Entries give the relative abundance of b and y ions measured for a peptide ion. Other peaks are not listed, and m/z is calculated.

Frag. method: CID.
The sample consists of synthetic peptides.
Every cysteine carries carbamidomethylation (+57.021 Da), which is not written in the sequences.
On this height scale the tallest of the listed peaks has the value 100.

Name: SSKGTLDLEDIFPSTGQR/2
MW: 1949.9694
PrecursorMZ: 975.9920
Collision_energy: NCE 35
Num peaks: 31
303.178 1 y2
360.188 3 b4
461.247 5 y4
548.279 6 y5
574.320 5 b6
575.280 1 y10^2+
645.331 100 y6
653.830 3 b12^2+
689.346 17 b7
702.356 1 b13^2+
745.878 2 y13^2+
792.400 67 y7
796.396 3 b15^2+
802.430 11 b8
824.912 1 y15^2+
888.936 35 b17^2+
905.484 43 y8
931.473 22 b9
932.476 14 y17^2+
1020.511 35 y9
1046.500 25 b10
1149.553 30 y10
1159.584 31 b11
1262.638 51 y11
1306.652 55 b12
1377.664 30 y12
1403.705 3 b13
1490.737 16 b14
1591.796 7 y14
1648.818 21 y15
1776.913 4 y16

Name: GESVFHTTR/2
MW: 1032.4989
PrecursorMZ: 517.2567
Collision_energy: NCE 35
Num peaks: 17
175.119 4 y1
187.071 12 b2
257.640 6 y4^2+
274.103 12 b3
276.167 9 y2
331.174 20 y5^2+
373.172 6 b4
377.214 31 y3
380.709 14 y6^2+
424.225 100 y7^2+
488.746 3 y8^2+
657.299 14 b6
661.342 94 y5
758.347 4 b7
760.410 13 y6
847.442 19 y7
859.394 2 b8

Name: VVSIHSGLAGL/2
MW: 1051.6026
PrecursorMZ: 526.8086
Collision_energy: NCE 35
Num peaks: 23
189.123 9 y2
199.144 18 b2
260.160 6 y3
286.176 3 b3
373.245 3 y4
397.232 3 b8^2+
399.260 2 b4
427.740 10 y9^2+
430.266 13 y5
432.751 6 b9^2+
461.261 14 b10^2+
477.274 6 y10^2+
517.298 7 y6
536.319 7 b5
623.351 4 b6
654.357 10 y7
680.373 3 b7
767.441 5 y8
793.457 22 b8
854.473 100 y9
864.494 37 b9
921.515 11 b10
953.541 3 y10

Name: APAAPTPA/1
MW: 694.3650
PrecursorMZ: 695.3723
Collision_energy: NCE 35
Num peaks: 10
240.134 9 b3
288.155 4 y3
311.171 20 b4
385.208 88 y4
408.224 5 b5
456.245 33 y5
509.272 100 b6
527.282 13 y6
606.325 27 b7
624.335 26 y7

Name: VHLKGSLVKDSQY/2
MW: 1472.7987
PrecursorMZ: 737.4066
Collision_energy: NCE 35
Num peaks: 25
237.135 22 b2
310.140 2 y2
350.219 38 b3
397.172 3 y3
478.314 7 b4
481.811 2 b9^2+
512.199 2 y4
535.335 4 b5
539.324 7 b10^2+
562.801 2 y10^2+
582.840 6 b11^2+
619.343 11 y11^2+
622.367 9 b6
640.294 33 y5
646.870 100 b12^2+
687.872 32 y12^2+
834.520 48 b8
852.446 8 y7
939.478 10 y8
962.615 18 b9
996.500 51 y9
1077.641 16 b10
1124.595 34 y10
1164.674 12 b11
1237.679 39 y11

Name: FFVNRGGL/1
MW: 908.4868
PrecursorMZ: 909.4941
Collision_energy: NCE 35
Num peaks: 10
295.144 12 b2
394.213 9 b3
402.246 5 y4
508.255 7 b4
516.289 9 y5
615.357 10 y6
664.357 100 b5
721.378 15 b6
762.426 10 y7
778.399 49 b7

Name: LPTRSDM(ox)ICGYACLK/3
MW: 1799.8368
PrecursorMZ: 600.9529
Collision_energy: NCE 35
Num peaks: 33
211.144 2 b2
246.136 2 y4^2+
260.197 3 y2
312.192 1 b3
327.668 2 y5^2+
356.178 2 y6^2+
409.197 33 b7^2+
420.228 9 y3
436.194 33 y7^2+
465.739 24 b8^2+
468.293 5 b4
491.265 22 y4
492.736 13 y8^2+
545.755 38 b9^2+
555.325 3 b5
566.253 7 y9^2+
574.265 17 b10^2+
623.767 2 y10^2+
654.328 16 y5
655.797 8 b11^2+
667.283 2 y11^2+
670.352 5 b6
691.316 4 b12^2+
711.349 100 y6
745.333 4 y12^2+
771.331 5 b13^2+
795.857 46 y13^2+
817.387 26 b7
827.873 8 b14^2+
844.384 72 y14^2+
871.380 70 y7
930.471 21 b8
984.464 6 y8